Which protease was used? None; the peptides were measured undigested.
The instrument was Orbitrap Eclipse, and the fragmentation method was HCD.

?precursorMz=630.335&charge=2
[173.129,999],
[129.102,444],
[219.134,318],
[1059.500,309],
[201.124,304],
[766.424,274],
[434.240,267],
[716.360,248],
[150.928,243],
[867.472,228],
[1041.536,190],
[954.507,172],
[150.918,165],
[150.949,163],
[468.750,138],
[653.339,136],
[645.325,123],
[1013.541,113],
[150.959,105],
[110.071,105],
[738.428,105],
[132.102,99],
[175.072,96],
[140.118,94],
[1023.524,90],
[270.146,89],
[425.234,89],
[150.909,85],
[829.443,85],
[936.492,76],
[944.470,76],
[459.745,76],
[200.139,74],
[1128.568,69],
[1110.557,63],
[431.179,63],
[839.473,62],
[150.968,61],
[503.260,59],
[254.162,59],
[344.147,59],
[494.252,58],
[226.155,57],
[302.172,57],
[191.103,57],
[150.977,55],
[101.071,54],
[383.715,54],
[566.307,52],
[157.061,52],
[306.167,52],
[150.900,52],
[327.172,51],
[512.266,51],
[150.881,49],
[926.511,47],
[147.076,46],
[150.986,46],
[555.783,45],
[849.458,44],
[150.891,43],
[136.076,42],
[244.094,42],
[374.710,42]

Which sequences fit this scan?
RPPSQSLTSSSL (0.99)

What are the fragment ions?
m/z 101.071: imm Q
m/z 132.102: y1
m/z 201.124: y2-H2O
m/z 219.134: y2
m/z 254.162: b2
m/z 302.172: int(SLT)
m/z 306.167: y3
m/z 327.172: b6 2+
m/z 374.710: b7-H2O 2+
m/z 383.715: b7 2+
m/z 425.234: b8-H2O 2+
m/z 434.240: b8 2+
m/z 468.750: b9-H2O 2+
m/z 494.252: y5
m/z 512.266: b10-H2O 2+
m/z 555.783: b11-H2O 2+
m/z 566.307: b5
m/z 653.339: b6
m/z 738.428: a7
m/z 766.424: b7
m/z 839.473: a8
m/z 849.458: b8-H2O
m/z 867.472: b8
m/z 926.511: a9
m/z 936.492: b9-H2O
m/z 954.507: b9
m/z 1013.541: a10
m/z 1023.524: b10-H2O
m/z 1041.536: b10
m/z 1110.557: b11-H2O
m/z 1128.568: b11